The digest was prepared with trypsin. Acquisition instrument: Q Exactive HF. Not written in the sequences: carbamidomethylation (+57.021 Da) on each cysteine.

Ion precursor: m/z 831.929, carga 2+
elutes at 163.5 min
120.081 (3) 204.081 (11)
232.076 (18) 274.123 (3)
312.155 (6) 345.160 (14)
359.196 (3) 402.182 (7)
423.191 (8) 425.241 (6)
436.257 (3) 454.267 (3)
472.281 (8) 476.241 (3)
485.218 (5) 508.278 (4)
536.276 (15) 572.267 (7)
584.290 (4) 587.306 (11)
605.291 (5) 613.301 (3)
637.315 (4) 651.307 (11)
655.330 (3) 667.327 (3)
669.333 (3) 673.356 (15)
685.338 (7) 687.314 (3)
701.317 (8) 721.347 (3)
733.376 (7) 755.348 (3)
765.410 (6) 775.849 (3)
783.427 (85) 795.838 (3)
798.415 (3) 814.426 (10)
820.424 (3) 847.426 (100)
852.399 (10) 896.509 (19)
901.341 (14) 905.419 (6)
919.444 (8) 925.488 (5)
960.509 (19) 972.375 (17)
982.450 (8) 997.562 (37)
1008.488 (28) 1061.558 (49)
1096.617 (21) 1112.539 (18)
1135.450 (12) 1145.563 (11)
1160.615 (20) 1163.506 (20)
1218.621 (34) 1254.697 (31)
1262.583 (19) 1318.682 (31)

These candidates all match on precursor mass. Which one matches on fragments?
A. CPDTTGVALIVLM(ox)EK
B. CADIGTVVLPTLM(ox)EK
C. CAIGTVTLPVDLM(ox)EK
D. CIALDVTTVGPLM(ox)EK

The peptide is CAIGTVTLPVDLM(ox)EK (C).

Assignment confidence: 99%
Annotation: 847.43 y7, 783.43 y7-CH4SO, 1061.56 y9, 997.56 y9-CH4SO, 1254.70 y12-CH4SO, 1160.62 y10, 896.51 y8-CH4SO, 960.51 y8, 232.08 b2, 536.28 y4, 345.16 b3, 651.31 y5, 587.31 y5-CH4SO, 204.08 a2, 423.19 y3, 472.28 y4-CH4SO, 701.32 int PVDLM(ox)E, 402.18 b4, 685.34 b7-H2O, 425.24 int LPVD, 312.16 int PVD, 485.22 b5-H2O, 584.29 b6-H2O, 798.42 b8-H2O, 359.20 y3-CH4SO